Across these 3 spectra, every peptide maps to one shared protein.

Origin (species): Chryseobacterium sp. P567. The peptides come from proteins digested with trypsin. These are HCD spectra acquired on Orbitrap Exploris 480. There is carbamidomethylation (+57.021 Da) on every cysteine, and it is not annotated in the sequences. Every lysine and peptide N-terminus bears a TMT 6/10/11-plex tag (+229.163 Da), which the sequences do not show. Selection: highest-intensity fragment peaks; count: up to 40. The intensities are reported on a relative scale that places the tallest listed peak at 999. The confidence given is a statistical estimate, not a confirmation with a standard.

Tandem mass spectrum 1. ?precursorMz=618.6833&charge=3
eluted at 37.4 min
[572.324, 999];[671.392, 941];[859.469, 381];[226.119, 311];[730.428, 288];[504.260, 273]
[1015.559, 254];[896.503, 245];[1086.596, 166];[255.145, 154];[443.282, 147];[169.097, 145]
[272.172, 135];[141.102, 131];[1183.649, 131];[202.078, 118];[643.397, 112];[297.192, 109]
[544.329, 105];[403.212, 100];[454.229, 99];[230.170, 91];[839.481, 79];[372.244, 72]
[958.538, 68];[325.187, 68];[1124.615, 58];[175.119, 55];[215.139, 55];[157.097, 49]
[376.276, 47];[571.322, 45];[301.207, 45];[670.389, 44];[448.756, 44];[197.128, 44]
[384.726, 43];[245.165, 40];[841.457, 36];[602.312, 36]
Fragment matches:
175.119 y1
272.172 y2
403.212 y3
504.260 y4
730.428 y6
859.469 y7
958.538 y8
1015.559 y9
1086.596 y10
1183.649 y11
301.207 b1
372.244 b2
443.282 b3
572.324 b4
671.392 b5
839.481 b7
896.503 b8
1124.615 b10
255.145 y2-NH3
841.457 y7-H2O
544.329 a4
643.397 a5
141.102 int PA-CO
157.097 int GV
169.097 int PA
197.128 int VP
215.139 int IT
226.119 int PAG
325.187 int VPAG
454.229 int PAGVE
230.170 whole tag
Assignment: AAAEVPAGVEIITMPR
Confidence in the match: firm, 99%

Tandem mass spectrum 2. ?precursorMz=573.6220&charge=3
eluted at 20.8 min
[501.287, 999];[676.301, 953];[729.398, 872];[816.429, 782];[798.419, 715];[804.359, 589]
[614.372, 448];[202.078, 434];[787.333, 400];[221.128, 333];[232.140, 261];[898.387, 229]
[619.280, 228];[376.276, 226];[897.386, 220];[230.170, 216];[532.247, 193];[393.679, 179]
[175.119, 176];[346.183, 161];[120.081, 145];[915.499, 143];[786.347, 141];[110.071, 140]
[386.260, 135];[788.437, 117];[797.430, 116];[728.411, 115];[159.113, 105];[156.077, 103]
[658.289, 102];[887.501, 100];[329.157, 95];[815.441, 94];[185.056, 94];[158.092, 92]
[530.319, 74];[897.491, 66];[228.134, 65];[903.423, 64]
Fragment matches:
175.119 y1
232.140 y2
346.183 y3
532.247 y5
619.280 y6
676.301 y7
804.359 y8
903.423 y9
386.260 b2
501.287 b3
614.372 b4
729.398 b5
816.429 b6
915.499 b7
158.092 y1-NH3
329.157 y3-NH3
658.289 y7-H2O
786.347 y8-H2O
787.333 y8-NH3
393.679 y8-H2O++
798.419 b6-H2O
897.491 b7-H2O
788.437 a6
887.501 a7
228.134 int VQ
230.170 whole tag
Assignment: GVDIN[Deamidated]SVQGSGENGR
Confidence in the match: firm, 98%

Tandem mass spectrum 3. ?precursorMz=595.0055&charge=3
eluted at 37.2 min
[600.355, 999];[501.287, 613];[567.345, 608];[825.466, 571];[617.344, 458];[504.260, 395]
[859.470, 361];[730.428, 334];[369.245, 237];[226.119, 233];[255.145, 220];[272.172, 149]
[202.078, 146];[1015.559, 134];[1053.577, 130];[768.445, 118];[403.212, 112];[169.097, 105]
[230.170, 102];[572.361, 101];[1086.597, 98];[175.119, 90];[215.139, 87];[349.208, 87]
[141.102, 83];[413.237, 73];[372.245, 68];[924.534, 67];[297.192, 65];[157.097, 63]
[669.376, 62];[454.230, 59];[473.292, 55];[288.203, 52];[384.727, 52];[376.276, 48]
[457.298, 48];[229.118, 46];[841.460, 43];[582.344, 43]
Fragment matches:
175.119 y1
272.172 y2
403.212 y3
504.260 y4
617.344 y5
730.428 y6
859.470 y7
1015.559 y9
1086.597 y10
372.245 b2
501.287 b3
600.355 b4
768.445 b6
825.466 b7
924.534 b8
1053.577 b9
255.145 y2-NH3
841.460 y7-H2O
582.344 b4-H2O
473.292 a3
572.361 a4
141.102 int PA-CO
157.097 int GV
169.097 int PA
215.139 int IT
226.119 int PAG
229.118 int EV
454.230 int PAGVE
230.170 whole tag
Assignment: AAEVPAGVEIITMPR
Confidence in the match: firm, 99%

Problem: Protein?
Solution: Dihydrolipoamide acetyltransferase component of pyruvate dehydrogenase complex (EU348_21620, A0A411DTF4, Chryseobacterium indologenes).

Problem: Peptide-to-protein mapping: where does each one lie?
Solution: AAAEVPAGVEIITMPR (114-129), AAEVPAGVEIITMPR (115-129), GVDINSVQGSGENGR (258-272).

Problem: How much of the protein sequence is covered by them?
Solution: 31 out of 531 residues (6%).